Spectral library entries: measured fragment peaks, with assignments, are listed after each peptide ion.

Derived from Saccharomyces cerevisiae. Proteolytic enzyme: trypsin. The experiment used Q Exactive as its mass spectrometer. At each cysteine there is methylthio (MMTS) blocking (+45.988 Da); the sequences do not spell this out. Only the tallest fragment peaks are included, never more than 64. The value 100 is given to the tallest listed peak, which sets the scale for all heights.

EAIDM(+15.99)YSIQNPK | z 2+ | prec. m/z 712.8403
1111.509 [45] [y9] | 1047.502 [32] [y9-64] | 996.469 [22] [y8] | 932.485 [11] [y8-64] | 873.427 [10]
849.444 [100] [y7] | 786.397 [26] | 702.339 [26] | 686.382 [99] [y6] | 672.334 [9]
599.346 [38] [y5] | 558.222 [32] [b5-18] | 487.256 [9] | 486.267 [36] [y4] | 469.238 [31] [y4-17]
452.212 [8] | 451.227 [6] | 411.188 [37] [b4-18] | 376.154 [21] [int(IDM(+15.99))] | 358.206 [52] [y3]
341.180 [10] [y3-17] | 296.159 [18] [b3-18] | 274.187 [24] | 268.164 [11] | 263.069 [44] [int(DM(+15.99))]
244.166 [70] [y2] | 229.117 [8] [int(ID)] | 226.154 [12] [y2-18] | 215.139 [7] | 201.123 [6] [int(SI)]
201.086 [88] [b2] | 187.144 [20] | 183.076 [25] [b2-18] | 182.045 [31] | 175.118 [9]
173.092 [31] [a2] | 158.964 [12] | 155.082 [9] | 147.112 [24] [y1] | 130.086 [7] [y1-17]
129.102 [32] [y1-18] | 110.071 [6]
P(correct): 99%

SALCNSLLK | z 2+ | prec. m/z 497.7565
907.473 [1] [y8] | 836.434 [28] [y7] | 819.380 [1] | 784.411 [1] | 751.344 [3]
723.351 [48] [y6] | 706.321 [1] [y6-17] | 680.302 [1] | 577.245 [5] | 574.355 [16] [y5]
560.219 [1] | 559.236 [4] | 557.330 [1] [y5-17] | 549.250 [4] | 532.225 [3]
464.163 [9] [int(LCNS)] | 460.315 [7] [y4] | 447.144 [1] | 446.152 [9] | 445.192 [1]
436.166 [1] | 419.142 [1] | 373.280 [4] [y3] | 351.078 [6] [int(CNS)] | 333.066 [5] [int(CNS-18)]
315.166 [4] [int(NSL)] | 296.196 [1] | 272.161 [3] [b3] | 264.046 [4] [int(CN)] | 263.087 [2] [int(LC)]
260.197 [12] [y2] | 254.149 [5] [b3-18] | 235.092 [7] [int(LC-28)] | 227.139 [3] | 201.123 [2] [int(SL)]
187.088 [1] | 185.164 [5] | 185.128 [1] [int(AL)] | 183.149 [1] | 159.076 [39] [b2]
157.133 [6] [int(AL-28)] | 147.113 [15] [y1] | 136.075 [4] | 131.081 [76] [a2] | 130.086 [8] [y1-17]
129.102 [10] [y1-18] | 120.081 [2] | 110.071 [2] | 101.071 [1] | 87.056 [9] [Imm-N]
86.097 [100] [Imm-L/I] | 86.060 [1] | 84.081 [9] [Imm-K-17] | 84.044 [1] | 72.081 [8]
70.066 [8]
P(correct): 99%

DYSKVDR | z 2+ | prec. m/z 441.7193
709.333 [5] | 645.339 [7] | 644.332 [2] | 638.304 [5] | 605.269 [2]
604.341 [69] [y5] | 587.318 [5] [y5-17] | 586.328 [5] [y5-18] | 574.301 [3] | 523.276 [2]
517.311 [23] [y4] | 433.209 [5] [precursor-17^2] | 424.201 [1] | 389.216 [28] [y3] | 384.205 [10] [y6^2]
366.135 [2] [b3] | 354.142 [2] | 315.204 [2] [int(SKV)] | 302.675 [14] [y5^2] | 297.191 [2] [int(SKV-18)]
290.145 [9] [y2] | 279.096 [11] [b2] | 272.171 [2] | 266.127 [2] | 259.158 [2] [y4^2]
251.103 [100] [a2] | 250.645 [2] [y4-17^2] | 234.075 [1] | 233.092 [2] | 225.098 [2]
216.135 [11] [int(SK)] | 206.081 [2] | 199.109 [2] | 191.081 [2] | 188.071 [2]
175.119 [33] [y1] | 173.129 [2] | 173.092 [14] | 147.113 [1] | 145.108 [2]
145.097 [25] | 145.061 [2] | 136.076 [27] [Imm-Y] | 130.087 [2] | 129.102 [32]
117.066 [2] | 116.071 [2] | 115.087 [2] | 115.051 [2] | 113.071 [1]
112.088 [2] [Imm-R-17] | 110.072 [10] | 102.055 [2] | 101.071 [6] | 88.040 [7] [a1]
86.097 [34] | 85.040 [2] | 84.082 [15] [Imm-K-17] | 84.045 [5] | 74.061 [8]
72.081 [6] [Imm-V] | 70.066 [12] | 66.921 [2]
P(correct): 99%

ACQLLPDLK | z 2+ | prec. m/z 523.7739
879.398 [6] | 826.496 [3] [y7] | 809.473 [7] [y7-17] | 727.411 [7] | 698.440 [12] [y6]
617.379 [6] | 589.345 [7] | 585.354 [11] [y5] | 506.279 [29] | 505.295 [12]
498.264 [12] | 496.270 [6] | 493.298 [10] | 488.266 [5] | 481.284 [6]
472.274 [37] [y4] | 425.194 [17] | 419.248 [7] | 397.201 [6] | 392.174 [23]
391.174 [10] | 364.181 [6] | 349.195 [11] | 349.098 [10] [b3] | 328.193 [13]
326.170 [6] [int(LPD)] | 294.155 [29] | 288.202 [7] | 286.138 [7] | 278.062 [6]
271.176 [43] | 269.106 [3] | 262.138 [3] | 260.196 [24] [y2] | 242.149 [10]
235.107 [29] | 233.127 [5] | 229.118 [12] | 213.086 [9] | 207.111 [10]
201.123 [42] | 193.046 [14] [a2] | 183.113 [5] | 175.119 [85] | 173.128 [3]
171.112 [10] | 158.092 [10] | 156.113 [9] | 147.112 [12] [y1] | 145.042 [8]
143.118 [13] | 136.076 [10] | 130.086 [6] [y1-17] | 129.102 [15] [y1-18] | 122.009 [5]
120.081 [33] | 115.086 [6] | 112.087 [7] | 110.071 [33] | 101.071 [25] [Imm-Q]
100.022 [5] | 86.097 [100] [Imm-L/I] | 84.081 [9] [Imm-K-17] | 84.044 [8] [Imm-Q-17]
P(correct): 99%

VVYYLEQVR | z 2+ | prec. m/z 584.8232
970.498 [12] [y7] | 835.460 [2] | 807.430 [8] [y6] | 644.372 [8] [y5] | 566.271 [4]
556.287 [20] | 539.260 [5] | 531.288 [3] [y4] | 513.244 [20] | 485.250 [11]
471.198 [16] | 443.204 [11] | 437.214 [9] | 392.191 [2] | 376.185 [4]
367.175 [3] | 366.176 [20] | 357.248 [10] | 356.171 [9] | 348.166 [26]
334.138 [1] | 322.186 [4] | 321.155 [2] | 304.175 [1] | 299.139 [2]
277.165 [8] | 251.149 [34] | 251.124 [2] | 250.166 [4] | 249.170 [2]
229.118 [2] | 223.155 [59] | 221.129 [1] | 213.159 [1] | 211.145 [2]
209.102 [10] | 206.129 [2] | 199.143 [5] [b2] | 187.144 [2] | 183.149 [1]
178.133 [9] | 175.119 [7] [y1] | 173.128 [2] | 171.149 [11] [a2] | 166.060 [1]
164.082 [5] | 147.112 [4] | 138.066 [5] | 136.086 [2] | 136.076 [13] [Imm-Y]
130.085 [1] | 129.102 [8] | 120.081 [13] | 110.071 [100] | 101.071 [5] [Imm-Q]
97.478 [2] | 93.046 [1] | 86.097 [24] [Imm-L/I] | 84.081 [6] | 84.045 [4] [Imm-E-18]
83.061 [2]
P(correct): 99%